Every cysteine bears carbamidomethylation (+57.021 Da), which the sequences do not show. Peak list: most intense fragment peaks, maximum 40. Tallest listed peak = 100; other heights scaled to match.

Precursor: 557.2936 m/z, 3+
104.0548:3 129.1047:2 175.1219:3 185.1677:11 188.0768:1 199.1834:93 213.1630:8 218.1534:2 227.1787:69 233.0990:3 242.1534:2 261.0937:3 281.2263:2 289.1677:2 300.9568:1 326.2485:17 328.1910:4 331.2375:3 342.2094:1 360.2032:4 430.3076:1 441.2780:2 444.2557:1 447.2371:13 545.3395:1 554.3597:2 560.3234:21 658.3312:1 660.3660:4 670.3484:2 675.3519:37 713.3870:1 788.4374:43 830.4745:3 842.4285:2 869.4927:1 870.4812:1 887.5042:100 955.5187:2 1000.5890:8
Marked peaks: imm M (104.05) | y1-H2O (129.10) | y2 (218.15) | a2 (233.10) | b2 (261.09) | y3 (331.24) | y6 (713.39) | y7 (842.43) | y8 (955.52)
Assignment: MELQNVLEMNHIAK (confidence 90%)
Chemical formula: C71H120N20O22S2
Precursor mass error: +15.7 ppm
Explained intensity: 5%
Bond coverage: 6 of 13
Protein match: ABC transporter ATP-binding protein (BTBSAS_90116, A0A1D2LPR8)
Residues: 1-14
Observed mass: 1668.859 Da
Residues the ladder does not order: M1-E2, L3-V6, M9-H11, A13-K14
Likely co-fragmented peptide: LLGGIDDVIAK [z=2] - b2 (227.18) | y4 (430.31) | y5 (545.34) | y6 (660.37) | y8 (830.47)

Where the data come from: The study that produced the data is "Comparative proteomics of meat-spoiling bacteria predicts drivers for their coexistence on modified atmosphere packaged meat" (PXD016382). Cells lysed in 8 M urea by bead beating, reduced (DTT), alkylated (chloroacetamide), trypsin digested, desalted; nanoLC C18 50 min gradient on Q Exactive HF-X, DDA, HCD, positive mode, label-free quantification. Recorded for this sample: material: bacterial cells; medium: meat simulation medium; time: exponential growth phase. The peptides come from proteins digested with trypsin. Acquisition: HCD on Q Exactive HF-X.